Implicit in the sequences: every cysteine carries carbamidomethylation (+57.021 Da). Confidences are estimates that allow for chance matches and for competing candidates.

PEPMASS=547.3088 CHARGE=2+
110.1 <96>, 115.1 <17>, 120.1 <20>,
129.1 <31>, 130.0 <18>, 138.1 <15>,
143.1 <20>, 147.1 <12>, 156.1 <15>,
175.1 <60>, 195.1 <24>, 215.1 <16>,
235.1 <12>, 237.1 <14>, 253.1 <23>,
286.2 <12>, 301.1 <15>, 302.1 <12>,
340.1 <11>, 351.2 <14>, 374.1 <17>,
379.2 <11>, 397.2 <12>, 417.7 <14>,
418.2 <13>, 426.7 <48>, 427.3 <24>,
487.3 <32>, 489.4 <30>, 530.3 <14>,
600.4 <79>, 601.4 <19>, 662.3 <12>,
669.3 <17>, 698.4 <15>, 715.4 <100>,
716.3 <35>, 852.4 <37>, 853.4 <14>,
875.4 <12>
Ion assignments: y1 175.1, y3 374.1, y4 487.3, y5 600.4, y6 715.4, y7 852.4, y7^2 426.7, b2 143.1, b4 379.2, y2-NH3 286.2, y6-NH3 698.4, a2 115.1, a4 351.2, immonium H 110.1, y5 iso1 601.4, y6 iso1 716.3, y7 iso1 853.4
Peptide call: AAVHN[+0.9840]LLAQR (95%)
Mods: deamidation on N5 | Calculated monoisotopic mass: 1092.6040 Da | Precursor mass error: -0.9 ppm | Bonds covered: 7 of 9 | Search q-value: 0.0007 | Residues whose order the peaks leave open: A8-Q9

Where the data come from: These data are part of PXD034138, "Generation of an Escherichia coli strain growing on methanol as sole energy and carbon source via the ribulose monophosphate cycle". The sample comes from Escherichia coli. Sample details: material: cells. The peptides result from digestion with trypsin. Instrument = Orbitrap Fusion Lumos. Fragment m/z values are accurate only to about 0.5.